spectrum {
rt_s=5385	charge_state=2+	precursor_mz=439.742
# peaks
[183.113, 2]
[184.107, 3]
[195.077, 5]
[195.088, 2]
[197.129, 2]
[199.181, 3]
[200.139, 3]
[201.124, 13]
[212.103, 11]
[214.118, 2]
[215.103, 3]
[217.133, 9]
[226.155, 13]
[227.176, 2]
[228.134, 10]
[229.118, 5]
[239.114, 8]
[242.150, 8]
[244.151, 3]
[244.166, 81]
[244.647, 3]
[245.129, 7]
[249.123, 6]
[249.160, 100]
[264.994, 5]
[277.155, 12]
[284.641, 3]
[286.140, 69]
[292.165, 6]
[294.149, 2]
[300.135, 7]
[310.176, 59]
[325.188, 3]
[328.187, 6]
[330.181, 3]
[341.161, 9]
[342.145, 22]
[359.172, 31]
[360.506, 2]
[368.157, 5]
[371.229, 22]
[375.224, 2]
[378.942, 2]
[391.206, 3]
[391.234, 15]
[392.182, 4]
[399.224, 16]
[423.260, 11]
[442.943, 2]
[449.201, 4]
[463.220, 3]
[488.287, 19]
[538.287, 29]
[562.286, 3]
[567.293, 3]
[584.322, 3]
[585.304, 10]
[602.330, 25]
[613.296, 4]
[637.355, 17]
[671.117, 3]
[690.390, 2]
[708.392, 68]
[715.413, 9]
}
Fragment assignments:
y2: 244.17
y3: 391.23
y4: 488.29
y4(2+): 244.65
y5: 602.33
y6: 715.41
b2: 277.16
y2-H2O: 226.16
y5-NH3: 585.30
a2: 249.16
int INP: 325.19
int NPF: 359.17
Rank 1: YINPFPK
Posterior probability: 99%
PTMs: none; Chemical formula: C44H63N9O10; Calculated monoisotopic mass: 877.4698 Da; Share of listed intensity explained: 39%; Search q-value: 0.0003; Source protein: Alpha oxoglutarate ferredoxin oxidoreductase, alpha subunit (CT0163, Q8KG07); Residues: 560-566; Order not fixed by the main ion series: P6-K7
Probably co-isolated: GIAVDIYK (2+, m/z 439.75): b3 242.15, y2 310.18, y3 423.26, y4 538.29, y5 637.36, y6 708.39

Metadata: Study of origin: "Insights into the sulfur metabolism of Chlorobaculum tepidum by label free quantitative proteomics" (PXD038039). The sample analysed here came from Chlorobaculum tepidum TLS. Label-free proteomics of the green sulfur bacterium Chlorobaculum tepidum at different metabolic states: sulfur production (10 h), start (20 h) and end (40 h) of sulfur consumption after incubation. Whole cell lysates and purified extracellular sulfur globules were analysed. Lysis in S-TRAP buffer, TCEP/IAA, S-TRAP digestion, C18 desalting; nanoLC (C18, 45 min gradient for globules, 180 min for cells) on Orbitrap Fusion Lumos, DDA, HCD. Sample details: material: whole cell lysate; time: 20 hours post incubation. Proteolytic enzyme: trypsin. Ions fragmented via HCD.